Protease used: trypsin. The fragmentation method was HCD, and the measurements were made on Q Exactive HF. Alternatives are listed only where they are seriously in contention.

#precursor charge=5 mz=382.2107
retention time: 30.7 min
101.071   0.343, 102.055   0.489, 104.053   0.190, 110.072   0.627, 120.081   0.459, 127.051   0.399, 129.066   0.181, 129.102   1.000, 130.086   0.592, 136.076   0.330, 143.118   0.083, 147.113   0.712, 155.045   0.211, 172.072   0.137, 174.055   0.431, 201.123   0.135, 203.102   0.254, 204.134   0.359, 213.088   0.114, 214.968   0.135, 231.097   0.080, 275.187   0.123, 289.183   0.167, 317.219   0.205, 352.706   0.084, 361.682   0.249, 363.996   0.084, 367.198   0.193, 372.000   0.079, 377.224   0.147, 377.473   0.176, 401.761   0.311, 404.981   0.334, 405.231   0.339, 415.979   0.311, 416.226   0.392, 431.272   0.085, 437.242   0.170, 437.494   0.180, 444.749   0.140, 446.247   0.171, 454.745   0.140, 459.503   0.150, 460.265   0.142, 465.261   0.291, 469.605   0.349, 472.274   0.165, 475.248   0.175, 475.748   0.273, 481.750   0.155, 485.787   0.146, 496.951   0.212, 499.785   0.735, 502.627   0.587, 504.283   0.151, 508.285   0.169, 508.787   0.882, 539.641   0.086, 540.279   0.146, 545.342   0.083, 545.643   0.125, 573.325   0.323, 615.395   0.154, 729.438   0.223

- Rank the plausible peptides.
  GNTEVARIHAENAIRQK
Conf.: 99%

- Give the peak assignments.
  Imm-Q	101.07
Imm-E	102.06
Imm-H	110.07
y1-H2O	129.10
y1-NH3	130.09
y1	147.11
b2-NH3	155.05
b2	172.07
y3	431.27
y8(2+)	465.26
y12(3+)	469.61
y13(3+)	502.63
y14(3+)	545.64
y5	615.40
y6	729.44

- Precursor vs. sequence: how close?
  m/z calculated: 382.2099. Resulting error: +2.0 ppm.

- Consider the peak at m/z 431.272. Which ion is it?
  The ion y3 gives the peak at m/z 431.272; it corresponds to the last 3 residues (RQK), charge 1+.